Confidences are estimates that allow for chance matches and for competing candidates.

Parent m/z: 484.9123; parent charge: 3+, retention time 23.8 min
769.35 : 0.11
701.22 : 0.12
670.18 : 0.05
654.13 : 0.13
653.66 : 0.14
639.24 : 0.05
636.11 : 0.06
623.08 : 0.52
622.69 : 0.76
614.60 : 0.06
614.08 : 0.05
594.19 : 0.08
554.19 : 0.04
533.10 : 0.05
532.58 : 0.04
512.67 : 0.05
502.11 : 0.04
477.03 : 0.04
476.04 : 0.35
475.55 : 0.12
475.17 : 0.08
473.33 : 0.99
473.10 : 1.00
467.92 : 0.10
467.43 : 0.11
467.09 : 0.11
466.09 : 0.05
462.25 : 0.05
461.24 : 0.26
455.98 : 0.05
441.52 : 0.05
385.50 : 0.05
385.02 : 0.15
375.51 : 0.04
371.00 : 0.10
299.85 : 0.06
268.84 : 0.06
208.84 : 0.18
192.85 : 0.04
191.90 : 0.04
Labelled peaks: 622.69: y11^2+, 476.04: b9^2+, 461.24: y12^3+, 385.02: y6^2+, 653.66: b12^2+, 467.43: b9-H2O^2+, 639.24: y5
Top hit: AHGYAANEHLLEK
ID confidence: 99%
Formula: C64H97N19O20 | Calculated mass: 1451.7157 Da | Precursor neutral mass: 1451.715 Da | Residues whose order the peaks leave open: G3-N7, L10-E12

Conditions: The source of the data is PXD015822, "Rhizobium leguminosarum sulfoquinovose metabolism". The specimen is from Rhizobium cf. leguminosarum. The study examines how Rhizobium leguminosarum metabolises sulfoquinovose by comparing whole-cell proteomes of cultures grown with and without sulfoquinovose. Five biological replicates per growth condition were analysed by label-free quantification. Cleaved with trypsin. Run on LTQ Orbitrap Elite, fragmented with CID. Fragment masses are of low resolution, good to about 0.5 m/z.